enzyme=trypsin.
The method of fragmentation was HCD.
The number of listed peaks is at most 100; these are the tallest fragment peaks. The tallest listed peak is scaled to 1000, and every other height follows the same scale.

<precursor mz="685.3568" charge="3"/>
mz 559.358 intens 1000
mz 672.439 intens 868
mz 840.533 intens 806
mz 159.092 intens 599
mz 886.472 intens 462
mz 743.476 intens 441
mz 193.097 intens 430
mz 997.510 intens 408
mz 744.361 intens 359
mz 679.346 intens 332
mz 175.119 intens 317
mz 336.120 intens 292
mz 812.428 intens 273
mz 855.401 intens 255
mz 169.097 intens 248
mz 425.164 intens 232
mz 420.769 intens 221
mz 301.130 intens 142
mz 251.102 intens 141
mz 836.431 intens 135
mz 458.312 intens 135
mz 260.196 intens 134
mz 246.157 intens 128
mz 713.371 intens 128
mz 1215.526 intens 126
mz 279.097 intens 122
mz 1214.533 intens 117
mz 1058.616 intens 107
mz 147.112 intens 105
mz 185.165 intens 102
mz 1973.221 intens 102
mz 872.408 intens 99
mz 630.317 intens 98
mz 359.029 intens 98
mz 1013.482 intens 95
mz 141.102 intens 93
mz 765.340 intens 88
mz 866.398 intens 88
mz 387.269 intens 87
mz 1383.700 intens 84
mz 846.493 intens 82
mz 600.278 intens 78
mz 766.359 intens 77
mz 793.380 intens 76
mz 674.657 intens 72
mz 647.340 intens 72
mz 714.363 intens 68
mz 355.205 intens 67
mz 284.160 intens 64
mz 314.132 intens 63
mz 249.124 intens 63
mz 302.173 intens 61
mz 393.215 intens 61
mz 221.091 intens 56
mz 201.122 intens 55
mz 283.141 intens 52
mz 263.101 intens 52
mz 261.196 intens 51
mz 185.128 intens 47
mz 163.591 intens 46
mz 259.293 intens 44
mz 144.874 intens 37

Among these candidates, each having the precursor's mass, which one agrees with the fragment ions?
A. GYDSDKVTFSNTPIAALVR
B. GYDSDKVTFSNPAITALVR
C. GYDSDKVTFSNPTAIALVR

Answer: B

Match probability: 99%
Fragment annotation:
  141.10 internal PA-CO
  169.10 internal PA
  175.12 y1
  185.13 internal AI
  193.10 a2
  201.12 internal VT
  221.09 b2
  249.12 internal TF
  251.10 internal YD-CO
  279.10 internal YD
  283.14 internal NPA
  336.12 b3
  387.27 y3
  420.77 y8++
  458.31 y4
  559.36 y5
  672.44 y6
  679.35 p-H2O+++
  743.48 y7
  765.34 b7
  840.53 y8
  866.40 b8
  1214.53 b11
  1215.53 b11 iso1
Apparently also in the isolation window: FDLHSLVANWQNSSTHAK (3+, m/z 685.67): y1 147.11, b2 263.10, b5 600.28, y6 630.32, y7 744.36, b7 812.43, b9 997.51